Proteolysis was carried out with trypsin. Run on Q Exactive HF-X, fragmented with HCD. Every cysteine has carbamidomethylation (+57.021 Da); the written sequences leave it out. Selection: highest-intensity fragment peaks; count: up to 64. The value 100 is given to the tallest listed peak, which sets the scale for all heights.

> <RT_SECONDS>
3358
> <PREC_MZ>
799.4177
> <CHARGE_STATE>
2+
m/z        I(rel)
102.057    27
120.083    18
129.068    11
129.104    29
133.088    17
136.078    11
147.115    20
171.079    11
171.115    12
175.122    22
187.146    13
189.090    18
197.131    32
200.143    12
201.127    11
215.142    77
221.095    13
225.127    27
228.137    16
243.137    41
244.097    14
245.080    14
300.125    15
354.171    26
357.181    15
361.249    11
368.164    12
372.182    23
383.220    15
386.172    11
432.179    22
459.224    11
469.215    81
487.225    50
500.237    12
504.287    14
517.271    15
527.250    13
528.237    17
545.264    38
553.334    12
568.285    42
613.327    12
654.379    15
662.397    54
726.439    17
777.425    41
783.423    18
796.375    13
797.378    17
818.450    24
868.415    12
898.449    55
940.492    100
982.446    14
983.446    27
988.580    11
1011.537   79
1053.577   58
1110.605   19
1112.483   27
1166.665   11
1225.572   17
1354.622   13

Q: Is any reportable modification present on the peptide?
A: Yep: deamidation on N8.

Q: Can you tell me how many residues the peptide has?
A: Length: 14 residues.

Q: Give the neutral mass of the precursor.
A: Mass (neutral) 1596.821 Da, computed as (m/z − 1.00728) × 2.

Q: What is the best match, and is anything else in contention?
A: {"TSENLIYN[Deamidated]GPFTLK": 0.99}

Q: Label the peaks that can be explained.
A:
ion	m/z
Imm-E	102.057
Imm-F	120.083
y(1)-H2O	129.104
Imm-Y	136.078
y(1)	147.115
b(2)-H2O	171.079
b(2)	189.090
b(3)-H2O	300.125
internal-ENL	357.181
y(3)	361.249
b(4)	432.179
internal-NLIY	504.287
a(5)	517.271
b(5)-H2O	527.250
b(5)-NH3	528.237
b(5)	545.264
y(6)	662.397
y(7)	777.425
y(8)	940.492
y(9)	1053.577
y(10)	1166.665

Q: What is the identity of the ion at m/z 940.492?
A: m/z 940.492 corresponds to y(8), i.e. the last 8 residues (YNGPFTLK), charge 1+.

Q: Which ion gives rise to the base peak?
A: It is y(8) at m/z 940.492: the last 8 residues (YNGPFTLK), charge 1+.

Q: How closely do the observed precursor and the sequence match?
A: Calculated m/z: 799.4090; error: +10.8 ppm.

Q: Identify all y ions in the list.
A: y1, y3, y6, y7, y8, y9 and y10.